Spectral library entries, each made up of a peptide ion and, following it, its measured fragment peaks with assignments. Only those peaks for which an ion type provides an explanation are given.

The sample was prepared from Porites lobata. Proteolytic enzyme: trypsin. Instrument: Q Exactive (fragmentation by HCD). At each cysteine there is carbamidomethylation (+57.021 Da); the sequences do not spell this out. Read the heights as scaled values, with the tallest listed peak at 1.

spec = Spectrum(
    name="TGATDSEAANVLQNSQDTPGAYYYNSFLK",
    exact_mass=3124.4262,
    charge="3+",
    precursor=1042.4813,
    msms={217.082: (0.070, "int(TD)"), 226.119: (0.140, "int(PGA)"), 230.114: (0.077, "b3"), 242.150: (0.074, "int(LQ)"), 260.197: (0.072, "y2"), 330.141: (0.059, "int(QNS)"), 345.140: (0.062, "int(QDT)"), 356.193: (0.066, "int(LQN)"), 428.177: (0.074, "b5-H2O"), 446.190: (0.086, "b5"), 494.298: (0.096, "y4"), 608.340: (0.141, "y5"), 644.252: (0.087, "b7-H2O"), 661.824: (0.411, "y11 2+"), 662.263: (0.070, "b7"), 712.349: (0.061, "y12 2+"), 715.291: (0.106, "b8-H2O"), 733.301: (0.094, "b8"), 771.403: (0.241, "y6"), 786.326: (0.112, "b9-H2O"), 804.336: (0.116, "b9"), 900.365: (0.064, "b10-H2O"), 901.353: (0.068, "b10-NH3"), 918.379: (0.116, "b10"), 934.467: (0.297, "y7"), 999.440: (0.079, "b11-H2O"), 1000.427: (0.091, "b11-NH3"), 1017.447: (0.327, "b11"), 1097.530: (0.271, "y8"), 1130.531: (0.078, "b12"), 1168.565: (0.100, "y9"), 1225.589: (0.179, "y10"), 1322.642: (1.000, "y11"), 1423.688: (0.172, "y12"), 1538.715: (0.153, "y13")}
)
Reliability: high, 99%

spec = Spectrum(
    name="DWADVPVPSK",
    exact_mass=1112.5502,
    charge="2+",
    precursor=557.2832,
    msms={84.081: (0.069, "immonium K-NH3"), 88.040: (0.051, "a1"), 129.102: (0.097, "y1-H2O"), 130.086: (0.058, "y1-NH3"), 147.113: (0.151, "y1"), 159.092: (0.067, "immonium W"), 169.134: (0.064, "int(VP-CO)"), 197.128: (0.063, "int(VP)"), 234.145: (0.082, "y2"), 274.118: (0.770, "a2"), 284.103: (0.255, "b2-H2O"), 302.113: (0.488, "b2"), 313.186: (0.060, "y3-H2O"), 331.197: (1.000, "y3"), 373.150: (0.063, "b3"), 383.192: (0.071, "int(ADVP)"), 488.177: (0.108, "b4"), 527.319: (0.331, "y5"), 626.386: (0.130, "y6"), 741.414: (0.146, "y7"), 812.450: (0.265, "y8")}
)
Reliability: high, 99%